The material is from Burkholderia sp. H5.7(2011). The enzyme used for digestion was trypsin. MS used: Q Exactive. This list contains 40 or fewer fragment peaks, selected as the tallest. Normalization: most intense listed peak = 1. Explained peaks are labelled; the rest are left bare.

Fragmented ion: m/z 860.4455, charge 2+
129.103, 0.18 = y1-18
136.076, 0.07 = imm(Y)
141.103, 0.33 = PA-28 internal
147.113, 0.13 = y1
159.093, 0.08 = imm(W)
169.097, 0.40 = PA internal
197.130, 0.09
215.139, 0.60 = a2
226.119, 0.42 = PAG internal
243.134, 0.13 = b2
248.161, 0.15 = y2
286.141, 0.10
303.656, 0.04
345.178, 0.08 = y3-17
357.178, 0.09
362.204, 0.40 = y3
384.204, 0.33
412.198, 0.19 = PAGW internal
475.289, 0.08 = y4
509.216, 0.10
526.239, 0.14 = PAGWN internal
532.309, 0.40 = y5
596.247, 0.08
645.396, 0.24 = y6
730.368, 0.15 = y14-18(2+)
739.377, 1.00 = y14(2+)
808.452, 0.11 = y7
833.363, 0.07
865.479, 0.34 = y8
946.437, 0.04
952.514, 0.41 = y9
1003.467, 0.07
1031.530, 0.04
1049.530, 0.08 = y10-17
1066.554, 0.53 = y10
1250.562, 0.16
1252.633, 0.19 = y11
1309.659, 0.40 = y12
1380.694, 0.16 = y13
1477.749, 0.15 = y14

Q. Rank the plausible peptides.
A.
#1 EIPAGWNSGYLGINTK (confidence 99%)

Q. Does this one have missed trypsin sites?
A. No, none.

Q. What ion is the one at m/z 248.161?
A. m/z 248.161 is due to y2, that is, the last 2 residues (TK), charge 1+.

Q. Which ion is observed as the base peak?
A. The peak at m/z 739.377 is the ion y14(2+), which here means the last 14 residues (PAGWNSGYLGINTK), charge 2+.